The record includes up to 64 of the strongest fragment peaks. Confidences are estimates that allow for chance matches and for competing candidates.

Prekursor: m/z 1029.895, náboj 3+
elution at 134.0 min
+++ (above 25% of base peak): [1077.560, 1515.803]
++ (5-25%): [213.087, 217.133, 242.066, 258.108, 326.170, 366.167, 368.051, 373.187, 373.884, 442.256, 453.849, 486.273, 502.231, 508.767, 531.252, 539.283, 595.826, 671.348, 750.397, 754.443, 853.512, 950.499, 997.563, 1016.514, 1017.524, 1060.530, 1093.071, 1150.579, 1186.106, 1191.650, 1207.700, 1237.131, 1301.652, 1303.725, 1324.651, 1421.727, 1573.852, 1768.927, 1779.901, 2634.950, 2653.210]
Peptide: KADIINVVSGPITYTPDLLPMVGPHQGVR 90%
Molecular formula: C139H227N37O40S
Share of listed intensity explained: 51%
Backbone bonds with an ion: 10 of 28
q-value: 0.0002
Ion assignments: y7 (750.397), y10 (1077.560), y10^2+ (539.283), y11^2+ (595.826), y12 (1303.725), y14 (1515.803), y16 (1779.901), b7 (754.443), b8 (853.512), b10 (997.563), b12 (1207.700), y10-17 (1060.530), internal PD (213.087), internal PDL (326.170), internal TYT (366.167)

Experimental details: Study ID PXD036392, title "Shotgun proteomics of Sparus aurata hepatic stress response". Sample species: Sparus aurata. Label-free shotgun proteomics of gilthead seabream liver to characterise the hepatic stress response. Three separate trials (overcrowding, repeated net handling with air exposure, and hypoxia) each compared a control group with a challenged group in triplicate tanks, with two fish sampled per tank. Cleaved with trypsin. Run on Q Exactive.